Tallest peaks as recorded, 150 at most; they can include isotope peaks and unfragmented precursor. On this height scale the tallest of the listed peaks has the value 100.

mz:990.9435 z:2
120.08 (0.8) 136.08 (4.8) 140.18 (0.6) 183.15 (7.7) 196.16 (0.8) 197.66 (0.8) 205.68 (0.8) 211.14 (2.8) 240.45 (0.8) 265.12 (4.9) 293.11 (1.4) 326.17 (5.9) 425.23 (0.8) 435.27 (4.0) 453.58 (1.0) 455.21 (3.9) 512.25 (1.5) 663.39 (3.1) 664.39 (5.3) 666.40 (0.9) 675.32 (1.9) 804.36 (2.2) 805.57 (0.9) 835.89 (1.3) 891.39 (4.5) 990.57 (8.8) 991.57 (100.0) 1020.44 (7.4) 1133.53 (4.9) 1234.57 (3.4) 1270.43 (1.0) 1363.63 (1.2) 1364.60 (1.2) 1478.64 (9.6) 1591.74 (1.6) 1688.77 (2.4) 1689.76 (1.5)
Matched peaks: 425.23 y3+ +FMK; 512.25 y4+ +S; 675.32 y5+ +Y; 804.36 y6+ +E; 891.39 y7+ +S; 1020.44 y8+ +E; 1133.53 y9+ +I; 1234.57 y10+ +T; 1363.63 y11+ +E; 1478.64 y12+ +D; 1591.74 y13+ +L; 1688.77 y14+ +P; 293.11 b2+ +YE; 835.89 y14-H2O++; 265.12 a2+; 183.15 int(PL-CO); 211.14 int(PL); 326.17 int(PLD); 455.21 int(EPLD); 120.08 Imm-F; 136.08 Imm-Y
Match: YEPLDETIESEYSFMK
Confidence: near certain
Other possibilities: none
Calculated monoisotopic mass: 1979.8710 Da
Cleavages seen: 12 of 15
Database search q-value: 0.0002
Source protein: 6-phosphofructo-2-kinase/fructose-2, 6-bisphosphatase isoform X1 (LOC113501737, A0A7E5WDF3)
Observed mass: 1979.872 Da
Order not shown by the fragments: Y1-E2, F14-K16

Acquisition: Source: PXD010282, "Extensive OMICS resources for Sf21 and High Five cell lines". The study covers Spodoptera frugiperda and Trichoplusia ni. Conditions of this sample: strain: High Five; material: cells; extract: tryptic peptides, high pH reversed-phase prefractionated; method: MaxQuant Andromeda peak list, HCD FTMS. The protease here was trypsin. Fragments with a clear isotope pattern were recalculated as singly charged ions.